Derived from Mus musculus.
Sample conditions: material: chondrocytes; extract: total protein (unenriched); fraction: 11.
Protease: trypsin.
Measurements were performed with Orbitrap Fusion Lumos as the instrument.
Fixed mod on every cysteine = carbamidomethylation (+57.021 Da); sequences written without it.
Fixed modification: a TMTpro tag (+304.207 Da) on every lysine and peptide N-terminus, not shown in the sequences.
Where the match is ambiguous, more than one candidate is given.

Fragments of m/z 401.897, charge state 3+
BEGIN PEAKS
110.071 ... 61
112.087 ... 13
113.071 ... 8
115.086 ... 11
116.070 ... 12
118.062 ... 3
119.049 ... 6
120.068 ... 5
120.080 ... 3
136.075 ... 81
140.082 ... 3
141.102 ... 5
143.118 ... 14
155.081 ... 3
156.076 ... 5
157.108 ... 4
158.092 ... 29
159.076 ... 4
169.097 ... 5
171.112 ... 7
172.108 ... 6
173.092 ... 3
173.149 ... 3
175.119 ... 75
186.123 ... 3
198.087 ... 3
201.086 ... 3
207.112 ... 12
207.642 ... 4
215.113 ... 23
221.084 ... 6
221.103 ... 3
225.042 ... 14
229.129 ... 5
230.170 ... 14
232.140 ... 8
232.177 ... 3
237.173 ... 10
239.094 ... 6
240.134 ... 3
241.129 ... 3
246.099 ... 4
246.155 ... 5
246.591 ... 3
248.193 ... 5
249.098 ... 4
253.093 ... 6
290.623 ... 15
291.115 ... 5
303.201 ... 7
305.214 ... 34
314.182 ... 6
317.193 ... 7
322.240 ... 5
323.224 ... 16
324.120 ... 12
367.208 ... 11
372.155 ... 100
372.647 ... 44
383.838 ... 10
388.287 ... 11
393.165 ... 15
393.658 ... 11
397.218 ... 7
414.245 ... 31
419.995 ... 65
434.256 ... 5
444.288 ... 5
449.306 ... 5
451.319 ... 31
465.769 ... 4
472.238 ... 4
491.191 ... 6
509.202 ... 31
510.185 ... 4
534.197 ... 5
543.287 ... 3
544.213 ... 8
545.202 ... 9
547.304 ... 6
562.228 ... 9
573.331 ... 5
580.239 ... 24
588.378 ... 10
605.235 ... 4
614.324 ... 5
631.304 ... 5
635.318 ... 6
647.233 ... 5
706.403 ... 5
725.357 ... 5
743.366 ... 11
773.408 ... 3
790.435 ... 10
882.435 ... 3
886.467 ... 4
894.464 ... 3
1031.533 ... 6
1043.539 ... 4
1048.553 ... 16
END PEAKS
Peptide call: REAEPAAR
Match probability: 99%
Modified residues: only the fixed ones
Chemical formula: C44[13C]7H87N15[15N]2O16
Calculated mass: 1202.6692 Da
Explained intensity: 21%
From protein: Ubiquitin carboxyl-terminal hydrolase 39 (Usp39, Q3TIX9)
Precursor neutral mass: 1202.669 Da
Residues whose order the peaks leave open: none
Fragment annotation: y1 = 175.119, intact tag = 305.214, y4 = 414.245, y1-NH3 = 158.092, imm(R-NH3) = 112.087, y7 = 743.366, b4 = 790.435, y3 = 317.193, y4-NH3 = 397.218, y2 = 246.155, b2-NH3 = 573.331, y6 = 614.324, y2-NH3 = 229.129, y7-H2O = 725.357, y1-H2O = 157.108, y5 = 543.287, b4-NH3 = 773.408